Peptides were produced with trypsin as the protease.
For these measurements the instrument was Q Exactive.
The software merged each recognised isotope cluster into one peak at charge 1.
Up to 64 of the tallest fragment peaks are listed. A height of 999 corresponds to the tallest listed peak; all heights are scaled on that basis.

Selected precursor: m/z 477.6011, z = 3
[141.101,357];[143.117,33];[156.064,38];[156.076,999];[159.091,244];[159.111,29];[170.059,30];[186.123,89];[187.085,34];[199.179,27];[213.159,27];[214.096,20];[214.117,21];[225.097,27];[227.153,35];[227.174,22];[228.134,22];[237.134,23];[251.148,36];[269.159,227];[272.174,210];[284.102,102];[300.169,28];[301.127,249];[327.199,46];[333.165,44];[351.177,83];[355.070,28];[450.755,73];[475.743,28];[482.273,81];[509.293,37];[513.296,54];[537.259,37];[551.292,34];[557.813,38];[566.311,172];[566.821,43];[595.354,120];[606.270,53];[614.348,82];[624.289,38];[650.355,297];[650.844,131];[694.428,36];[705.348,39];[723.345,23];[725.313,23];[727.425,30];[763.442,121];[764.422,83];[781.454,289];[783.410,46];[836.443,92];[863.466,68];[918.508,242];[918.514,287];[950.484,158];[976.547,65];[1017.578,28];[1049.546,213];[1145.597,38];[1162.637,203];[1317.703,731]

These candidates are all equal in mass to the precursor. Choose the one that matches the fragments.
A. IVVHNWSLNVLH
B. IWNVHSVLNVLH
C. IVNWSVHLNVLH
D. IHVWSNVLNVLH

Best fit: B
Matched b and y ions per candidate: 8 for A, 14 for B, 10 for C and 9 for D.

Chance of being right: 99%
Peak assignments:
- y1, 156.076
- immonium W, 159.091
- int(NV-CO), 186.123
- int(VL), 213.159
- int(NV), 214.117
- int(HS), 225.097
- int(LN), 228.134
- int(VH), 237.134
- y2-H2O, 251.148
- y2, 269.159
- a2, 272.174
- b2, 300.169
- int(WN), 301.127
- int(VLN), 327.199
- int(NVH), 351.177
- y8-H2O++, 450.755
- y4, 482.273
- y9++, 509.293
- y10++, 566.311
- y5, 595.354
- y11-H2O++, 650.355
- y11-NH3++, 650.844
- y6, 694.428
- y7-H2O, 763.442
- y7-NH3, 764.422
- y7, 781.454
- b7, 836.443
- y8, 918.514
- y9, 1017.578
- b10-NH3, 1145.597
- b10, 1162.637
- y11, 1317.703